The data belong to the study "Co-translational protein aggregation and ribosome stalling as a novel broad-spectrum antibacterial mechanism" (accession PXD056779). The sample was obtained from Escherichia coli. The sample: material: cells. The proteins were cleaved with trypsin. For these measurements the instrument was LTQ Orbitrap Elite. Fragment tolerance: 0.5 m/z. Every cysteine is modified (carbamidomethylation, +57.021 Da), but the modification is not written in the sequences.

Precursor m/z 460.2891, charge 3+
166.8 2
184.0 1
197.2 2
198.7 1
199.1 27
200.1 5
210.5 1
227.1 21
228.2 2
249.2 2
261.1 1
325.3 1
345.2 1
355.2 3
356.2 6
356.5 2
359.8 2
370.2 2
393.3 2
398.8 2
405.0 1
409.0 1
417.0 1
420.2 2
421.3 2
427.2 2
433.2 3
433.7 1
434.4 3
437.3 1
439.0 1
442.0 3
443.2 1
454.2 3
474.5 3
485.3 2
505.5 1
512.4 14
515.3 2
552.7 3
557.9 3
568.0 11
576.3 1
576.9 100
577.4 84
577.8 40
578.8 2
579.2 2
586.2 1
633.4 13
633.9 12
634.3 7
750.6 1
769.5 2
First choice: ILEVPVGRGLLGR (0.99)
Modifications: none
Formula: C62H111N19O16
Bonds covered: 4 of 12
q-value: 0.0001
Protein's organism: Escherichia coli
Precursor neutral mass: 1377.845 Da
Explained peaks: a2+ = 199.1, b2+ = 227.1, b3+ = 356.2, y10++ = 512.4, y5+ = 515.3, y11-H2O++ = 568.0, y11++ = 576.9, y12++ = 633.9